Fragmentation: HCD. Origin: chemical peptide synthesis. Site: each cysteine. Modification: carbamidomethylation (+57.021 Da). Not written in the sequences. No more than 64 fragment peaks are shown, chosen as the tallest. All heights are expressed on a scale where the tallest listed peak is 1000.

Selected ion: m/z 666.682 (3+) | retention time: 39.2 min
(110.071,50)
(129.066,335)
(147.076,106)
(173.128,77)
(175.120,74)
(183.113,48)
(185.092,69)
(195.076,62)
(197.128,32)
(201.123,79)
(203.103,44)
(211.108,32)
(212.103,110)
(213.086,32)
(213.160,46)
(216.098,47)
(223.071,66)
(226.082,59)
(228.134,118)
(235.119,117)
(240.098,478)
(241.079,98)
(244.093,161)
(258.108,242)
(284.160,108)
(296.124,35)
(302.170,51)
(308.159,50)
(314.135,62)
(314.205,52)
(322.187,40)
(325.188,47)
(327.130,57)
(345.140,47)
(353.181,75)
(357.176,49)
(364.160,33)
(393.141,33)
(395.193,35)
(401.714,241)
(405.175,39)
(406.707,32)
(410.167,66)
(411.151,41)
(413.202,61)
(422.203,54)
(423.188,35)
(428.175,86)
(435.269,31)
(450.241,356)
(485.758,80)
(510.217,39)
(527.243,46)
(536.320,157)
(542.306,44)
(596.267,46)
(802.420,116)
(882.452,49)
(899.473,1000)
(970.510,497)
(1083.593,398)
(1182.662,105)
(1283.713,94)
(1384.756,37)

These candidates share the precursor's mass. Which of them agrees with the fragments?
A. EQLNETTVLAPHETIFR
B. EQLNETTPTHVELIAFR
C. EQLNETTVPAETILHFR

Option A, EQLNETTVLAPHETIFR.

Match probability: 0.99
Fragment matches: 175.120 y1 +R | 322.187 y2 +F | 435.269 y3 +I | 536.320 y4 +T | 802.420 y6 +HE | 401.714 y6^2+ | 899.473 y7 +P | 450.241 y7^2+ | 970.510 y8 +A | 485.758 y8^2+ | 1083.593 y9 +L | 542.306 y9^2+ | 1182.662 y10 +V | 1283.713 y11 +T | 1384.756 y12 +T | 258.108 b2 +EQ | 882.452 y7-17 | 240.098 b2-18 | 241.079 b2-17 | 353.181 b3-18 | 596.267 b5-18 | 173.128 internal TV-28 | 183.113 internal TV-18 | 185.092 internal TT-18 | 201.123 internal TV | 203.103 internal TT | 213.160 internal VL | 216.098 internal NE-28 | 226.082 internal NE-18 | 228.134 internal LN | 235.119 internal PH | 244.093 internal NE | 284.160 internal TTV-18 | 302.170 internal TTV | 314.205 internal TVL | 327.130 internal NET-18 | 345.140 internal NET | 357.176 internal LNE | 364.160 internal PHE | 110.071 Imm-H